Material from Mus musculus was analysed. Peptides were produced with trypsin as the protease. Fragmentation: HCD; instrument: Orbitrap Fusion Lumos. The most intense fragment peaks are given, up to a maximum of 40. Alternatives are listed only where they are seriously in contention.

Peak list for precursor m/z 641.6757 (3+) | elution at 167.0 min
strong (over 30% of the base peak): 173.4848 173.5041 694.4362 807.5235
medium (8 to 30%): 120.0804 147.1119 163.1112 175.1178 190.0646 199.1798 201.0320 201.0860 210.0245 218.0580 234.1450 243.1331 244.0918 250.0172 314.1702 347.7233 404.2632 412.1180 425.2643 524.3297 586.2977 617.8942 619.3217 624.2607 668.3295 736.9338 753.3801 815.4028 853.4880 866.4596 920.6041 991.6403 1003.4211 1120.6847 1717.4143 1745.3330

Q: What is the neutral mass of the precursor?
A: A neutral mass of 1922.005 Da follows from (m/z − 1.00728) × 3.

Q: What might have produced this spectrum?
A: GC[Carbamidomethyl]SEQQLEAILGIVHLR - very strong

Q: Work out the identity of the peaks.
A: 175.1178 = y1, 190.0646 = a2, 201.0860 = internal EA, 218.0580 = b2, 243.1331 = internal LE, 314.1702 = internal LEA, 347.7233 = y6²⁺, 404.2632 = y7²⁺, 425.2643 = y3, 524.3297 = y4, 694.4362 = y6, 736.9338 = y13-NH3²⁺, 807.5235 = y7, 853.4880 = y15²⁺, 920.6041 = y8, 991.6403 = y9, 1003.4211 = b9, 1120.6847 = y10

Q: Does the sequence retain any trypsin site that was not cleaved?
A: None.